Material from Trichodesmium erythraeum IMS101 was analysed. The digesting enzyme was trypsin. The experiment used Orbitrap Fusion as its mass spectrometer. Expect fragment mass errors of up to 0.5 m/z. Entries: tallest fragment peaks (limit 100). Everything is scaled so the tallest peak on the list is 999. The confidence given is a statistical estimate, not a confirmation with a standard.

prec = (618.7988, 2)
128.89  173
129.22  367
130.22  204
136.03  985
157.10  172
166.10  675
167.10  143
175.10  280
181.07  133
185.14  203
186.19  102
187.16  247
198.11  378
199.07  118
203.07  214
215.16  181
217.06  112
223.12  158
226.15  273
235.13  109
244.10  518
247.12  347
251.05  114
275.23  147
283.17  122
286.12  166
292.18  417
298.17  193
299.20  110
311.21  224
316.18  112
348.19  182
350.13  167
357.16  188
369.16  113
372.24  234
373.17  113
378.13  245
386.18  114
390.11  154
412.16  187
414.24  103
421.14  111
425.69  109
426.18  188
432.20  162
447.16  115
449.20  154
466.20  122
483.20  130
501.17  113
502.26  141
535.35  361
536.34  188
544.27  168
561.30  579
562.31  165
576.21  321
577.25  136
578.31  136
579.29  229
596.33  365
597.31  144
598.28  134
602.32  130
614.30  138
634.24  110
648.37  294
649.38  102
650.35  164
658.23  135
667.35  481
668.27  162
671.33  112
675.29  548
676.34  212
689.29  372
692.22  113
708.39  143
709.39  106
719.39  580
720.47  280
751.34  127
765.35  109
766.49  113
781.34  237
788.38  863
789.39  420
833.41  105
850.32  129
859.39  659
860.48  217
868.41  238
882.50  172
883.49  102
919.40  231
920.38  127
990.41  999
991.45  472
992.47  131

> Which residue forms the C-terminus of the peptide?
The residue is arginine (R).

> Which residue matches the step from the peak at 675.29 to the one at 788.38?
The distance between the peaks is 113.09, which fits the residue mass of leucine or isoleucine (L/I), 113.08.

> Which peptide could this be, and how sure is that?
VM[Oxidation]MAINPSAMR
Posterior probability: 0.98

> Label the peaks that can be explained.
- y1-H2O, 157.10
- y1, 175.10
- b2, 247.12
- a3, 350.13
- b3, 378.13
- a4, 421.14
- y4-NH3, 447.16
- b4, 449.20
- b5-H2O or y5-NH3, 544.27
- y5, 561.30
- y6-NH3 or b6-H2O, 658.23
- y6, 675.29
- y7, 788.38
- y7 isotope, 789.39
- y8, 859.39
- y8 isotope, 860.48
- y9, 990.41
- y9 isotope, 991.45